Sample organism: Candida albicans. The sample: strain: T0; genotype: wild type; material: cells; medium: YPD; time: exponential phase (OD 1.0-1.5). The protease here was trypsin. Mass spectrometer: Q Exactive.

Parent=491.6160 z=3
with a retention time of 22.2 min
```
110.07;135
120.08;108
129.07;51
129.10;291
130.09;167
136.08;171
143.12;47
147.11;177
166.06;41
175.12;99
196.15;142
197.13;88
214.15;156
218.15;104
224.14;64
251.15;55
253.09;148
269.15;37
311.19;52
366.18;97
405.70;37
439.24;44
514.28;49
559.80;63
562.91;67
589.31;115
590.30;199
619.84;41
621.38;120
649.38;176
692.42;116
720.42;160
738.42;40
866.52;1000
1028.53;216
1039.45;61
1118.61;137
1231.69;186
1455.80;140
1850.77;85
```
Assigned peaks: 110.07 imm(H), 129.07 internal GA, 129.10 y1-H2O, 130.09 y1-NH3, 147.11 y1, 214.15 a2, 218.15 y2, 224.14 b2-H2O, 251.15 internal IH, 253.09 internal HD, 366.18 internal IHD, 439.24 internal PGRGA, 514.28 b10-H2O++, 559.80 y11++, 589.31 b5-H2O, 866.52 y9, 1028.53 b10-NH3, 1118.61 y11, 1231.69 y12
Candidate: QIIHDPGRGAPLAK (confidence 90%)
Formula: C65H109N21O18 | Explained intensity: 62% | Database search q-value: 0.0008 | Protein's organism: Candida albicans | Measured neutral mass: 1471.826 Da | Residues whose order the peaks leave open: Q1-I2, H4-D5, P6-L12